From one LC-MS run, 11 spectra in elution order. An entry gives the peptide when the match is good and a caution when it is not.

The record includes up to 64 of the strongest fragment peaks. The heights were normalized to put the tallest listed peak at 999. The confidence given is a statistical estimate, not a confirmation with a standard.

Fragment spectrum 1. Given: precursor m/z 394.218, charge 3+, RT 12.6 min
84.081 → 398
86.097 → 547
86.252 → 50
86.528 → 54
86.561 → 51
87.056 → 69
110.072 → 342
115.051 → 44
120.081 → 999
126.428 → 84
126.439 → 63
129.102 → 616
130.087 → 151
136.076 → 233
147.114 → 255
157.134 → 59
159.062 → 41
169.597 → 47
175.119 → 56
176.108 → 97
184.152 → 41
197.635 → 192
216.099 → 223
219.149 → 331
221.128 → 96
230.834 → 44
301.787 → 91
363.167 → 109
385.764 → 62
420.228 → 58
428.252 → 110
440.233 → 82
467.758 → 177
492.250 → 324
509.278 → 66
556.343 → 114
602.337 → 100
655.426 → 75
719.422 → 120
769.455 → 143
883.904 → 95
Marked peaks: nothing assigned
Top hit: no confident match
Neutral mass: 1179.632 Da

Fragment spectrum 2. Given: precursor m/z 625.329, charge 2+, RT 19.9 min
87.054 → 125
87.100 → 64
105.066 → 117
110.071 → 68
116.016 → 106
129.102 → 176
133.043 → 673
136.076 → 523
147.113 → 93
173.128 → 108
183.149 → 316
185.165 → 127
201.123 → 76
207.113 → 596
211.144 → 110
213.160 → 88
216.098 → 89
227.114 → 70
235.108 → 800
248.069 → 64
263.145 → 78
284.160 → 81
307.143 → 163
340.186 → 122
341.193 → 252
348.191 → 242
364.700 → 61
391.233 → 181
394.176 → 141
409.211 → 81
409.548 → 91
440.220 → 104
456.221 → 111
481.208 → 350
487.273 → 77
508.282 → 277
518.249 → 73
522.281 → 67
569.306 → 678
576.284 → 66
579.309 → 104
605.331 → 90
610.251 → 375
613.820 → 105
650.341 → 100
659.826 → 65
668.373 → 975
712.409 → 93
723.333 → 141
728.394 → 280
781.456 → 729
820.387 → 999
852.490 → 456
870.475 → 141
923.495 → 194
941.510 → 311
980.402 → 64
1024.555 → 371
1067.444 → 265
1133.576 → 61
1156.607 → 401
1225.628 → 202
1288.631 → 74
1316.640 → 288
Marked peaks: nothing assigned
Top hit: no reliable match
Neutral mass: 1248.643 Da
A peptide near this m/z would explain some peaks: SRKPTAAGTATNC[Carbamidomethyl]LSC[Carbamidomethyl]PIESSC[Carbamidomethyl]K, charge 4, m/z 624.80; its peaks: y1 147.11, y2 307.14, y3 394.18, y4 481.21, y5 610.25, b7 712.41, y6 723.33, y7 820.39, b9 870.48, b10 941.51, y9 1067.44, b12 1156.61, b13 1316.64

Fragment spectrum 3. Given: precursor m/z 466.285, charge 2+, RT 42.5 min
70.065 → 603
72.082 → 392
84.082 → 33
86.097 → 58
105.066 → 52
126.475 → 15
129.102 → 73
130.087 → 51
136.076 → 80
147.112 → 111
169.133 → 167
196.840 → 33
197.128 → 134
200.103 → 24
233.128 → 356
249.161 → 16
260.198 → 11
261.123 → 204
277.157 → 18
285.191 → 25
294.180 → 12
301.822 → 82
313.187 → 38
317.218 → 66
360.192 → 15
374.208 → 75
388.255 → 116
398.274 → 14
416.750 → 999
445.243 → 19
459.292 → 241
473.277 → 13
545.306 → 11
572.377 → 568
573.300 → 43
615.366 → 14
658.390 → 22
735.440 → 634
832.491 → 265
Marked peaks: nothing assigned
Top hit: unknown
Neutral mass: 930.555 Da

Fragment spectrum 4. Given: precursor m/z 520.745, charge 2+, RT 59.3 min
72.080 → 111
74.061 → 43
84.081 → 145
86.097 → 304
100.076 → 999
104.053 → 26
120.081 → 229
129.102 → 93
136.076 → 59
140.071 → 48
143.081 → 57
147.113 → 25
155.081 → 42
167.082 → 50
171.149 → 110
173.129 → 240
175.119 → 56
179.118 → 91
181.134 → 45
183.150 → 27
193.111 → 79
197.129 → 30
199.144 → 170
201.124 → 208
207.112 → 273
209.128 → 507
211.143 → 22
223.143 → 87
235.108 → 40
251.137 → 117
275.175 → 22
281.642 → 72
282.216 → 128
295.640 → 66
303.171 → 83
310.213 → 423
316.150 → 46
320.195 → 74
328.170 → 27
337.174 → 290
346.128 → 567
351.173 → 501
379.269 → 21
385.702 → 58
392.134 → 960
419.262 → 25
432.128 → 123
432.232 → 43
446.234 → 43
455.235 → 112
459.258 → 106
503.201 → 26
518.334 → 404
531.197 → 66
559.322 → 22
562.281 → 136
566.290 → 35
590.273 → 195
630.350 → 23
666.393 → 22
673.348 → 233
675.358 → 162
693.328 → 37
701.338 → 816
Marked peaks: nothing assigned
Top hit: none found
Neutral mass: 1039.475 Da

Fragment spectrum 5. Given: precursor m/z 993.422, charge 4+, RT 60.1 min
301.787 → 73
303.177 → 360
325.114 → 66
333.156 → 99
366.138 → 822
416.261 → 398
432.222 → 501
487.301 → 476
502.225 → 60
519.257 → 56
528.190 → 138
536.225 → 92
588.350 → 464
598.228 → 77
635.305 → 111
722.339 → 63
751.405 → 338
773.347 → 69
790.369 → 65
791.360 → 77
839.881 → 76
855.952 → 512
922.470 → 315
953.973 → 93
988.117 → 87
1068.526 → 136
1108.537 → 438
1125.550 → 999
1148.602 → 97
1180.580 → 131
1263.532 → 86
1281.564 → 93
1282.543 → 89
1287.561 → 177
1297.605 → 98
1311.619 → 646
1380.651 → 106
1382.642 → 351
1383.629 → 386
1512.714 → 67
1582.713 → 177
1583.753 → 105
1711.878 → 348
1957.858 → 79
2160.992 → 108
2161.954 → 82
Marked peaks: nothing assigned
Top hit: no confident match
Neutral mass: 3969.659 Da

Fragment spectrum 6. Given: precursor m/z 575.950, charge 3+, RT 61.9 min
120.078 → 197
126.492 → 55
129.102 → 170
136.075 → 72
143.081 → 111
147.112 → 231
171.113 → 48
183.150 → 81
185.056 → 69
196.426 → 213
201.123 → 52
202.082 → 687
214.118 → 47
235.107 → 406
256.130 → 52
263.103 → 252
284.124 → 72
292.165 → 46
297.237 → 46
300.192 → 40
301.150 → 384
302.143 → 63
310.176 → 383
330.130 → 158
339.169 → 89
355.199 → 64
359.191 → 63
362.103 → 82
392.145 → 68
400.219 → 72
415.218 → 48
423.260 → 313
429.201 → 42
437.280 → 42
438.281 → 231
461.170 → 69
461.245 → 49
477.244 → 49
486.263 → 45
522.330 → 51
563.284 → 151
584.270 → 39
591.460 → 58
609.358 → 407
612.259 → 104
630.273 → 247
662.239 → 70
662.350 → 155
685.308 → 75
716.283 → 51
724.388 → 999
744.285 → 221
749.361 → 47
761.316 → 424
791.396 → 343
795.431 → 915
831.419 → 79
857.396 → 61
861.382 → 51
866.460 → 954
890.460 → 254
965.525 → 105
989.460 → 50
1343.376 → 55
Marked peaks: nothing assigned
Top hit: none found
Neutral mass: 1724.828 Da
A peptide near this m/z would explain some peaks: DFVEVFGPDK, charge 2, m/z 576.78; its peaks: y1 147.11, b2 263.10, y3 359.19, y5 563.28, y6 662.35, y7 791.40, y8 890.46

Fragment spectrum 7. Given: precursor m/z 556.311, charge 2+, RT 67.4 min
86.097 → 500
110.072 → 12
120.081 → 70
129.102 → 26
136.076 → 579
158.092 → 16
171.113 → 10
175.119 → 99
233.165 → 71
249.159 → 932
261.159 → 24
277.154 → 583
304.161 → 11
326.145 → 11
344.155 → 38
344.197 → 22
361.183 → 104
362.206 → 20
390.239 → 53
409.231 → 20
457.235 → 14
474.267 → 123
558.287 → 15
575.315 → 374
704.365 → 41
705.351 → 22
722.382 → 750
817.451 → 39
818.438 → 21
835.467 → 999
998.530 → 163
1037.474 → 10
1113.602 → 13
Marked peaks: nothing assigned
Top hit: no reliable match
Neutral mass: 1110.607 Da

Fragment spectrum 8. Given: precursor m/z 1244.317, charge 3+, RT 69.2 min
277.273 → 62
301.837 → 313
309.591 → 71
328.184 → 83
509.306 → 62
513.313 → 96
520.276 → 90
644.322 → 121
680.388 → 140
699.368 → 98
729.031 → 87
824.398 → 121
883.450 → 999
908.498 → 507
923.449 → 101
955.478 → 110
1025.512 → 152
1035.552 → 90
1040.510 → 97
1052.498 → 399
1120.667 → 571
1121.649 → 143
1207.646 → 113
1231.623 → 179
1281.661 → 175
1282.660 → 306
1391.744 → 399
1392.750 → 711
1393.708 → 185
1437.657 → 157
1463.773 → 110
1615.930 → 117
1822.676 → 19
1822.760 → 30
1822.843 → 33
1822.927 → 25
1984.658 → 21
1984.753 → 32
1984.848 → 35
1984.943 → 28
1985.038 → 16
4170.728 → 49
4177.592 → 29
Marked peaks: nothing assigned
Top hit: no reliable match
Neutral mass: 3729.929 Da

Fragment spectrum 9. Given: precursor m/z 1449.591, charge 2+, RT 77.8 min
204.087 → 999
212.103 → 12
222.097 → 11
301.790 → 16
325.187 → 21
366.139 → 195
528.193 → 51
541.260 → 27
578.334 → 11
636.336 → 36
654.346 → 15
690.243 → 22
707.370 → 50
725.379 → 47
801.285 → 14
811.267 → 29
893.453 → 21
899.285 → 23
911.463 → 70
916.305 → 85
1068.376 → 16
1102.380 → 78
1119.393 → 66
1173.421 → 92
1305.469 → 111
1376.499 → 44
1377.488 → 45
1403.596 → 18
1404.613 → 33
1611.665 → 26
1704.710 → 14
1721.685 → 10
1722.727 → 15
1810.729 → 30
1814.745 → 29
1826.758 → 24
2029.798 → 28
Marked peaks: nothing assigned
Top hit: unassigned
Neutral mass: 2897.167 Da

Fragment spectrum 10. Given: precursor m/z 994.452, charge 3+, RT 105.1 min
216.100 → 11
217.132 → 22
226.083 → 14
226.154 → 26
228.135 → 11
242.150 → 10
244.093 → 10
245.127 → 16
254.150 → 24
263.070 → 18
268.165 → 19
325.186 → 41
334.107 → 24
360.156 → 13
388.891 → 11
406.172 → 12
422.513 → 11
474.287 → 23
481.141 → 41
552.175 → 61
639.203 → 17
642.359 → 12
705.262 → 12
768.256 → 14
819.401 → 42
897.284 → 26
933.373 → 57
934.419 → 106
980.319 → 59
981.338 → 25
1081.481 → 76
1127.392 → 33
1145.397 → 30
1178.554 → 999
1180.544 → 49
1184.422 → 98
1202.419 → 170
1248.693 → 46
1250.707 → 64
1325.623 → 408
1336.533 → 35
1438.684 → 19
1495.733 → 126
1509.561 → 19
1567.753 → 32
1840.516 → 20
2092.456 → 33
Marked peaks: nothing assigned
Top hit: unidentified
Neutral mass: 2980.334 Da

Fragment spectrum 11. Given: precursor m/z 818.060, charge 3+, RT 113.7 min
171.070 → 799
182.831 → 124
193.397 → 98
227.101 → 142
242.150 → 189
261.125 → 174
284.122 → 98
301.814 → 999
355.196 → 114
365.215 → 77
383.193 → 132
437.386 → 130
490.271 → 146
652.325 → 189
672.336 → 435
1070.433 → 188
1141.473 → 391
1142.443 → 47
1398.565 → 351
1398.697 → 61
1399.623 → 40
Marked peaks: nothing assigned
Top hit: no reliable match
Neutral mass: 2451.158 Da

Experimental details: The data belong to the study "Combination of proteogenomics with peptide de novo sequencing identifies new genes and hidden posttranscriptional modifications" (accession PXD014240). The sample is from Sordaria macrospora. Sample details: strain: R19027 (wild type); genotype: wild type; genome: PRJNA391581; material: mycelium; time: 7 days; medium: BMM liquid medium; method: trypsin digestion, pH 8. Digestion enzyme: trypsin.